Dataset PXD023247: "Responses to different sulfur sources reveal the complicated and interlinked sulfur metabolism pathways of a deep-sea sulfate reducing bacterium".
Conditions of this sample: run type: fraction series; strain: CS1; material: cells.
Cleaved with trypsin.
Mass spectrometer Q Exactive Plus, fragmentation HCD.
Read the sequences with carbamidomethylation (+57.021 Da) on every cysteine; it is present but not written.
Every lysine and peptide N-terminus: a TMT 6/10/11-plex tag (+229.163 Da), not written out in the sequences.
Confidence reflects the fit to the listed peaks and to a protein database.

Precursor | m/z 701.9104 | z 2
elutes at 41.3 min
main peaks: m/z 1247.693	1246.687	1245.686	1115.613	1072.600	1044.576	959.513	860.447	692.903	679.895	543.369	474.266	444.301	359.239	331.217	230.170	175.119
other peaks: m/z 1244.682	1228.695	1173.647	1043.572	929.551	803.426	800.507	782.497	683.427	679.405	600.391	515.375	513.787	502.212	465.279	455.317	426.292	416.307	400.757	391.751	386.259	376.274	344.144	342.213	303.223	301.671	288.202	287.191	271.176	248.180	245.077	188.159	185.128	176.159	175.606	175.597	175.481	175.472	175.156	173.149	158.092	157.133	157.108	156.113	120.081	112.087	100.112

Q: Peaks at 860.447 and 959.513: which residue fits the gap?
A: The separation is 99.066, consistent with valine (V) at residue mass 99.068.

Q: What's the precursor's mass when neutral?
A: Evaluating 2 × (m/z − 1.00728) gives 1401.806 Da.

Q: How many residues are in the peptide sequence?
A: Residues: 11.

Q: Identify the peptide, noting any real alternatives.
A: {"TLVGTVEDAIR": "almost certain, 99%"}

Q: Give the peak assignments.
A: 112.09 = immonium R-17, 157.11 = y1-18, 157.13 = AI-28 internal, 158.09 = y1-17, 175.12 = y1, 185.13 = AI internal, 230.17 = tag ion, 245.08 = ED internal, 271.18 = y2-17, 288.20 = y2, 303.22 = a1, 331.22 = b1, 342.21 = y3-17, 344.14 = VED internal, 359.24 = y3, 416.31 = a2, 426.29 = b2-18, 444.30 = b2, 474.27 = y4, 515.38 = a3, 543.37 = b3, 600.39 = b4, 683.43 = b5-18, 692.90 = precursor-18^2, 782.50 = b6-18, 800.51 = b6, 803.43 = y7, 860.45 = y8, 929.55 = b7, 959.51 = y9, 1044.58 = b8, 1072.60 = y10, 1115.61 = b9, 1228.70 = b10